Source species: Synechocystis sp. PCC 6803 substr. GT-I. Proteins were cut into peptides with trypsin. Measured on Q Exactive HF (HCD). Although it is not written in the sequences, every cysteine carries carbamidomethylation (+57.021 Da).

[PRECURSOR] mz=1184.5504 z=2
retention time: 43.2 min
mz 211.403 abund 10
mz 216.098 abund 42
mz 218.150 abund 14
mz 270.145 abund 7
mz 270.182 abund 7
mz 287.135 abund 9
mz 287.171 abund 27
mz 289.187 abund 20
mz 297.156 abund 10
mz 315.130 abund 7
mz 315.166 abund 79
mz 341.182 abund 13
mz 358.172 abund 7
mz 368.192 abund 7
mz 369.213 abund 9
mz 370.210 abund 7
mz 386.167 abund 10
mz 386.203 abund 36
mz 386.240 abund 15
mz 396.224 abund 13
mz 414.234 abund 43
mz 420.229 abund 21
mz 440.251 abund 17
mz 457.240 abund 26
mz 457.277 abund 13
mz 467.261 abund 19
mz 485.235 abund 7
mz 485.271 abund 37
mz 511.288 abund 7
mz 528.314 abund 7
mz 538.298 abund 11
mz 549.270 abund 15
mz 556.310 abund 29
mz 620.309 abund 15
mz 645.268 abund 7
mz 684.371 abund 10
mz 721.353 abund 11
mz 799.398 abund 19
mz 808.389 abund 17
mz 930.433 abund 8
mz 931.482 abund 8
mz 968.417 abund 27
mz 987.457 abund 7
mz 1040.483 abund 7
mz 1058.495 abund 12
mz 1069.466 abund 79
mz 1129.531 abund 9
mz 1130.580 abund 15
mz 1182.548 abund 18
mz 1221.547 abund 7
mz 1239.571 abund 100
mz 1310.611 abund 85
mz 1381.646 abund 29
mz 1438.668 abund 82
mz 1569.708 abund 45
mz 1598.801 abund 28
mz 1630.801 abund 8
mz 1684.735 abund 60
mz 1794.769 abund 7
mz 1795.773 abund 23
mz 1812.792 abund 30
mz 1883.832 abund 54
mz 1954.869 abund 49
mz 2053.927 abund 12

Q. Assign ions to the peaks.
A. 216.098 -> b3, 218.150 -> y2, 270.182 -> AVV internal, 287.171 -> a4, 289.187 -> y3, 297.156 -> b4-H2O, 315.130 -> AQD internal, 315.166 -> b4, 370.210 -> VAAQ internal, 386.167 -> AAQD internal, 386.240 -> a5, 396.224 -> b5-H2O, 414.234 -> b5, 420.229 -> y4, 457.277 -> a6, 467.261 -> b6-H2O, 485.271 -> b6, 528.314 -> a7, 538.298 -> b7-H2O, 549.270 -> y5, 556.310 -> b7, 620.309 -> y6, 684.371 -> b8, 721.353 -> y7, 799.398 -> b9, 808.389 -> y8, 930.433 -> b10, 968.417 -> y9, 987.457 -> b11, 1040.483 -> b12-H2O, 1058.495 -> b12, 1069.466 -> y10, 1129.531 -> b13, 1182.548 -> y11, 1239.571 -> y12, 1310.611 -> y13, 1381.646 -> y14, 1438.668 -> y15, 1569.708 -> y16, 1684.735 -> y17, 1794.769 -> y18-H2O, 1795.773 -> y18-NH3, 1812.792 -> y18, 1883.832 -> y19, 1954.869 -> y20, 2053.927 -> y21

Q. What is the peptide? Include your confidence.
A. SGAVVAAQDMGAAGITCSTAEMAAK
How sure: confident, 99%
Other candidates: none

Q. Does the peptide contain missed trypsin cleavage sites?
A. No missed sites.

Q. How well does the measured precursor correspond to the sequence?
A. -0.3 ppm, based on a calculated m/z of 1184.5507.

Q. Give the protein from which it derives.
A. Phosphoribosylformylglycinamidine synthase subunit PurL (purL, P72644), residues 257 to 281.